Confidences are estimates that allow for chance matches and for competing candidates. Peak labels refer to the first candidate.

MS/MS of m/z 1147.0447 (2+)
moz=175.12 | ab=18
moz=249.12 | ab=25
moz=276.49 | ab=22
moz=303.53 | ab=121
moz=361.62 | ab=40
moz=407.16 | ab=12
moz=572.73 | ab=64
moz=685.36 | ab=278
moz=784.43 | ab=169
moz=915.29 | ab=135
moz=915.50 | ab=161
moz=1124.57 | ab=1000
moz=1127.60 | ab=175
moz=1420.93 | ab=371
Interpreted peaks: y1 +R (175.12) | y6 (685.36) | y7 +V (784.43) | y10 +PQD (1124.57) | b2 +TF (249.12)
Proposed sequence: TFVESGYANAEPQDVPAVNER
Probability correct: 90%
Calculated mass: 2292.0659 Da
Share of listed intensity explained: 58%
Bonds covered: 5 of 20
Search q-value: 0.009
From protein: Uncharacterized protein (CHLRE_06g291550v5, A0A2K3DQA0)
Protein positions: 140-160
Organism: Chlamydomonas reinhardtii
Neutral mass: 2292.075 Da

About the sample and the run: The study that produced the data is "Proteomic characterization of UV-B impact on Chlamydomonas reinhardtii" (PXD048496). Derived from Chlamydomonas reinhardtii. The study examines how UV-B exposure changes the proteome of the green alga Chlamydomonas reinhardtii, with attention to photoprotection and light-harvesting complex proteins. Cells were exposed to UV-B or kept under a UV-B-blocking filter, both under dim white light, for 16 h, in three biological replicates each. Sample conditions: material: cells, membrane-enriched pellet; treatment: control (UV-B blocked); time: 16 h; medium: High Salt Medium. The protease here was trypsin. Instrument | Q Exactive HF.